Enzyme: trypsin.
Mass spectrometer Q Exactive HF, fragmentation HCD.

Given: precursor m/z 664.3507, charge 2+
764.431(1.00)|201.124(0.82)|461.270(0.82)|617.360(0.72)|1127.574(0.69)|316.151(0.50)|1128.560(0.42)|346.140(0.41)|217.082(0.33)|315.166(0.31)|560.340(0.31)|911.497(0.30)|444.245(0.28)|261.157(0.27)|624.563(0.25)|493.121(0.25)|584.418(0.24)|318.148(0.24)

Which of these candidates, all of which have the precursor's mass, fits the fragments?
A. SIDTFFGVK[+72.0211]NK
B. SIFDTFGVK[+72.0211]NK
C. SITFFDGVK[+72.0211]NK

The answer is A.

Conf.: probable
Fragment matches: b2 201.124; DT internal 217.082; y2 261.157; K[+72.0211]N internal 315.166; b3 316.151; y3-NH3 444.245; y3 461.270; y4 560.340; y5 617.360; y6 764.431; y7 911.497; y9 1127.574